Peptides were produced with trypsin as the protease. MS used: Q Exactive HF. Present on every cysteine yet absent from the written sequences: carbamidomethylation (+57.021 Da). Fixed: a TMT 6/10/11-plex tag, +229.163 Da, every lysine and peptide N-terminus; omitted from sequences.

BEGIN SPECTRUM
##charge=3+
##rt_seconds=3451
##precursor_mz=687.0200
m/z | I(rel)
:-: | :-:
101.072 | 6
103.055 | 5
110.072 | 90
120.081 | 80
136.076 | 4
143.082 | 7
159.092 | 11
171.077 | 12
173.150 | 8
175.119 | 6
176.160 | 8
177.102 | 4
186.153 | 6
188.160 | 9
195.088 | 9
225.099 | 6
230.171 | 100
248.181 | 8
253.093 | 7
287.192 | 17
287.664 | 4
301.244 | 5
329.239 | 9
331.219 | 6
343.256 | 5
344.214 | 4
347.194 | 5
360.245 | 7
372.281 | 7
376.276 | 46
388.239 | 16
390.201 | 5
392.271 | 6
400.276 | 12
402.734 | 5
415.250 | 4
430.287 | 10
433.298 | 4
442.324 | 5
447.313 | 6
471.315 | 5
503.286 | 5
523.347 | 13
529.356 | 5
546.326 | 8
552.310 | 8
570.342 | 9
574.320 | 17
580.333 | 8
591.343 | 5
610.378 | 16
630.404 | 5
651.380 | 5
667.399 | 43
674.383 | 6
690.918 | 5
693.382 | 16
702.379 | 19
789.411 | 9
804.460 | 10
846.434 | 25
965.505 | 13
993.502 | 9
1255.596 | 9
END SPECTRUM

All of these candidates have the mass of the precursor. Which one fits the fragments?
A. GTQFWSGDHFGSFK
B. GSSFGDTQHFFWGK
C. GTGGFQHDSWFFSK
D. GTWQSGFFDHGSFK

D
A count of matched b and y ions gives 7 for A, 3 for B, 4 for C and 14 for D.

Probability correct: 99%
Ions assigned:
Imm-Q 101.072
Imm-H 110.072
Imm-F 120.081
Imm-W 159.092
internal HG 195.088
internal DH-CO 225.099
cleaved tag 230.171
internal DH 253.093
b1 287.192
a2 360.245
y1 376.276
b2 388.239
y5^2 402.734
y2 523.347
a3 546.326
b3 574.320
y3 610.378
y4 667.399
a4 674.383
b4 702.379
b5 789.411
y5 804.460
b6 846.434
a7 965.505
b7 993.502
b9 1255.596